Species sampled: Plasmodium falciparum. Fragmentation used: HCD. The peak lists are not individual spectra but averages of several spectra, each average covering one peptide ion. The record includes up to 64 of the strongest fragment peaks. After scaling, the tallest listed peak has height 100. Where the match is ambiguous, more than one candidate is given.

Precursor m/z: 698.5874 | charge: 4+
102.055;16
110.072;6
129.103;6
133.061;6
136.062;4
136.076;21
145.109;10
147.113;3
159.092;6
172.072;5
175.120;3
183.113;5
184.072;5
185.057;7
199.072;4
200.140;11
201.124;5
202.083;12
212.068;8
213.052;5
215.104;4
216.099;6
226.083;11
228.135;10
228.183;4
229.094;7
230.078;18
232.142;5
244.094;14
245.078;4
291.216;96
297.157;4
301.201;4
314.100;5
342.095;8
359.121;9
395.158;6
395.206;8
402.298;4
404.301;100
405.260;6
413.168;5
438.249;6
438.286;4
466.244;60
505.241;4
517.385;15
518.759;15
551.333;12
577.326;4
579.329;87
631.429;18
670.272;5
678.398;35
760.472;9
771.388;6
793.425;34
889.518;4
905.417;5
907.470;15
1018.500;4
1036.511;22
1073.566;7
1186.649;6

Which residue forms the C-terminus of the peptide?
Lysine, K.

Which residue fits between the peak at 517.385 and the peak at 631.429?
Here the gap is 114.044, a match for asparagine (N) with its residue mass of 114.043.

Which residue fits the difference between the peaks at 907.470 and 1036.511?
Gap 129.041: glutamate (E), residue mass 129.043.

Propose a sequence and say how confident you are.
(itraq4)-SYALVDNEVGNSNIS(ph)DEENIIK(itraq4)
Estimated probability: 90%
Next best: (itraq4)-SYALVDNEVGNS(ph)NISDEENIIK(itraq4) (10%)
Positional isomers that this scan does not fully resolve.

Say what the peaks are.
404.301 -> y2; 291.216 -> y1; 579.329 -> b4; 466.244 -> b3; 678.398 -> b5; 793.425 -> b6; 1036.511 -> b8; 136.076 -> imm Y; 230.078 -> internal DN; 631.429 -> y4; 102.055 -> imm E; 517.385 -> y3; 907.470 -> b7; 244.094 -> internal NE; 202.083 -> internal NS; 551.333 -> a4; 226.083 -> internal NE-H2O; 200.140 -> internal NI-CO; 228.135 -> internal NI; 145.109 -> whole tag; 359.121 -> internal DNE; 760.472 -> y5; 395.206 -> b2; 1073.566 -> y8-H3PO4; 1186.649 -> y9-H3PO4; 438.249 -> a3; 216.099 -> internal NE-CO; 172.072 -> internal GN; 184.072 -> internal NS-H2O; 232.142 -> b1; 889.518 -> y6; 1018.500 -> b8-H2O; 215.104 -> internal VD; 245.078 -> internal DE

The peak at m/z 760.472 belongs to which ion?
Ion y5 is the peak at m/z 760.472: the last 5 residues (ENIIK), charge 1+.